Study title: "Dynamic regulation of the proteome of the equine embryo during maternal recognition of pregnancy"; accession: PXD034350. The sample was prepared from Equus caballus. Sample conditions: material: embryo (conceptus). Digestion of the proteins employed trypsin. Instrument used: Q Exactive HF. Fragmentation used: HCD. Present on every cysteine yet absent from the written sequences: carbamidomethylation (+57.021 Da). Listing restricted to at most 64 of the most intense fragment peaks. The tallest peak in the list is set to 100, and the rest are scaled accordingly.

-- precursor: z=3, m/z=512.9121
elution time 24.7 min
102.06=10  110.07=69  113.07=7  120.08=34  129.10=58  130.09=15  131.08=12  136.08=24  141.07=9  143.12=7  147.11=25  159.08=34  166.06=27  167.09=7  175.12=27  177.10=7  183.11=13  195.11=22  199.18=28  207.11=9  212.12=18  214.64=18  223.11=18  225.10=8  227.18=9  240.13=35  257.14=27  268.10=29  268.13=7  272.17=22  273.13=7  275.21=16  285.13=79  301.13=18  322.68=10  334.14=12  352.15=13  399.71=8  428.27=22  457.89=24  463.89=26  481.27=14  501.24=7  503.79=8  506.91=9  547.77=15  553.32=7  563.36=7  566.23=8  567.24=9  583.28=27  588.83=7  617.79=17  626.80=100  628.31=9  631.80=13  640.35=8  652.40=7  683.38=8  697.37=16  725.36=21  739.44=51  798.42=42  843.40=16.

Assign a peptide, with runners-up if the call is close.
FHSASFSETDRPR
Certainty: very strong

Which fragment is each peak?
102.06  E immonium
110.07  H immonium
120.08  F immonium
175.12  y1
214.64  y3^2+
257.14  a2
272.17  y2
285.13  b2
322.68  y5^2+
428.27  y3
463.89  y12^3+
506.91  prec-H2O^3+
547.77  y9^2+
583.28  y10^2+
617.79  y11-H2O^2+
626.80  y11^2+
843.40  y7-NH3